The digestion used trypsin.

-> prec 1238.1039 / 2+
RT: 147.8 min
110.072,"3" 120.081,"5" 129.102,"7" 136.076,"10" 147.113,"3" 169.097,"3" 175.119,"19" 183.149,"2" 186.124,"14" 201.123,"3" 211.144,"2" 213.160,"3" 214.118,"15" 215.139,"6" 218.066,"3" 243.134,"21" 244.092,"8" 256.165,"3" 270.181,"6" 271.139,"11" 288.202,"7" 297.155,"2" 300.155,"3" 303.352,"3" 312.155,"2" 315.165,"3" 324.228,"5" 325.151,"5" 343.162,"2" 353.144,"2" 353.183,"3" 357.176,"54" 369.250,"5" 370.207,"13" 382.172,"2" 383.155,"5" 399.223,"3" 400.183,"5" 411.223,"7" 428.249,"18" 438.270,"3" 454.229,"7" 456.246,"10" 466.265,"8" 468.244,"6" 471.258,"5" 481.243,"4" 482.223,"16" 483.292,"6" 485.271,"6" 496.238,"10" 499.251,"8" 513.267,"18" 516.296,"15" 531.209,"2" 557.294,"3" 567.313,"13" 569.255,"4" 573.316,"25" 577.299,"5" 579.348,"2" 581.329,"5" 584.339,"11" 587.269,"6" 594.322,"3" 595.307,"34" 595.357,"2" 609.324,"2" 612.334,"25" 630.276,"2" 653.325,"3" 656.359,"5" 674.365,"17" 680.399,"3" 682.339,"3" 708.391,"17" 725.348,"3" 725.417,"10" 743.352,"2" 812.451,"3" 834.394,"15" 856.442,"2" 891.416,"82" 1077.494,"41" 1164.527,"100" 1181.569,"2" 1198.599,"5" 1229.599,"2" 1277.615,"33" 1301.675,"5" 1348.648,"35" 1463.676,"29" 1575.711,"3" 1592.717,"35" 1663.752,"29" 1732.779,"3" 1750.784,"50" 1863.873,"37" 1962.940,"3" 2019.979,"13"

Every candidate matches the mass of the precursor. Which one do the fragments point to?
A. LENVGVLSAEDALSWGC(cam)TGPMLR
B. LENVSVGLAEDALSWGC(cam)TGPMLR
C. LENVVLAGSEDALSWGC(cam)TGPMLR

Answer: A

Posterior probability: 0.99
Assigned peaks: 175.12 is y1; 186.12 is int NV-CO; 201.12 is int LS; 213.16 is int VL; 214.12 is int NV; 215.14 is a2; 243.13 is b2; 244.09 is int EN; 256.17 is int VGV; 270.18 is int GVL; 271.14 is int NVG; 288.20 is y2; 300.16 is int DAL; 325.15 is int ENV-H2O; 343.16 is int ENV; 357.18 is b3; 369.25 is int VGVL; 370.21 is int NVGV; 400.18 is int ENVG; 428.25 is a4; 456.25 is b4; 485.27 is a5; 496.24 is b5-NH3; 513.27 is b5; 516.30 is y4; 573.32 is y5; 584.34 is a6; 594.32 is b6-H2O; 595.31 is b6-NH3; 612.33 is b6; 656.36 is y6-H2O; 674.37 is y6; 708.39 is b7-NH3; 725.42 is b7; 812.45 is b8; 834.39 is y7; 891.42 is y8; 1077.49 is y9; 1164.53 is y10; 1181.57 is y22++; 1198.60 is b12; 1229.60 is parent-NH3++; 1277.62 is y11; 1348.65 is y12; 1463.68 is y13; 1592.72 is y14; 1663.75 is y15; 1732.78 is y16-H2O; 1750.78 is y16; 1863.87 is y17; 1962.94 is y18